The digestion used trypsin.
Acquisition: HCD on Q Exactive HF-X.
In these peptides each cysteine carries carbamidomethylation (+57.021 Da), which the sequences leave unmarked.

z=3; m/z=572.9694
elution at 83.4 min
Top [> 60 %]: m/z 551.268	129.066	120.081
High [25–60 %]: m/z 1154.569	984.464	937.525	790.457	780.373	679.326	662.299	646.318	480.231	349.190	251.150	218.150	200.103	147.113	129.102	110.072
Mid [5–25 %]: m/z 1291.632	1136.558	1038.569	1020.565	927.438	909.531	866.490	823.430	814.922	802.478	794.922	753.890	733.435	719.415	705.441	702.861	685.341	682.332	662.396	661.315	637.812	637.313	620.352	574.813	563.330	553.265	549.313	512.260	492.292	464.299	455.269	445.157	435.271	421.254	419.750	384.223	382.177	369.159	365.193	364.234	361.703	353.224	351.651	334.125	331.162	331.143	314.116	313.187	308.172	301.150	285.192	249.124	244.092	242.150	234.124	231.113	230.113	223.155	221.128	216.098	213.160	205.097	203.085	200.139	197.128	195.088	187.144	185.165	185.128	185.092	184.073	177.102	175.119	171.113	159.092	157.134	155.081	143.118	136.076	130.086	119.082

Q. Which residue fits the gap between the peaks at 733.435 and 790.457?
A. gap=57.022; residue=glycine (G); residue mass=57.021

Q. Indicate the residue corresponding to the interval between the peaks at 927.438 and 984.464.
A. Gap: 57.026 | Match: glycine (G) | Residue mass: 57.021

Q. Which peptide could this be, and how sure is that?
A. AGAILHGLGFTQAMMAK [very strong]

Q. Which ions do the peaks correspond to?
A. H immonium 110.072 | F immonium 120.081 | b2 129.066 | y1-H2O 129.102 | y1-NH3 130.086 | internal GL-CO 143.118 | y1 147.113 | internal AI-CO 157.134 | internal GL 171.113 | internal GF-CO 177.102 | internal AI 185.128 | internal HG 195.088 | b3 200.103 | y2-H2O 200.139 | internal AM 203.085 | internal GF 205.097 | y2 218.150 | internal FT-CO 221.128 | internal LH-CO 223.155 | internal TQ 230.113 | internal FT-H2O 231.113 | internal GAI 242.150 | internal FT 249.124 | internal LH 251.150 | a4 285.192 | internal TQA 301.150 | internal LHG 308.172 | b4 313.187 | internal QAM 331.143 | internal AMM 334.125 | y3 349.190 | internal ILH 364.234 | internal HGLG 365.193 | y7-NH3 2+ 382.177 | internal ILHG 421.254 | internal AILH 435.271 | y4 480.231 | y5 551.268 | b6 563.330 | b12-H2O 2+ 574.813 | b7 620.352 | y12-H2O 2+ 637.313 | y12-H2O 2+ M+1 637.812 | y12 2+ 646.318 | y6-NH3 662.299 | y6 679.326 | y13 2+ 702.861 | a8 705.441 | b8 733.435 | y7 780.373 | b9 790.457 | y15 2+ 794.922 | y16-NH3 2+ 814.922 | y16 2+ 823.430 | a10 909.531 | y8 927.438 | b10 937.525 | y9 984.464 | b11-H2O 1020.565 | b11 1038.569 | y11-H2O 1136.558 | y11 1154.569 | y12 1291.632

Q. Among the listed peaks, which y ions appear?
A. y1, y2, y3, y4, y5, y6, y7, y8, y9, y11, y12, y13, y15 and y16.

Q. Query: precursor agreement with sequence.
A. Error +0.7 ppm vs. calculated m/z 572.9690.

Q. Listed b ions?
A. b2, b3, b4, b6, b7, b8, b9, b10 and b11.

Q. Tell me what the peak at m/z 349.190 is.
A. Peak at m/z 349.190, assigned y3: the last 3 residues (MAK), charge 1+.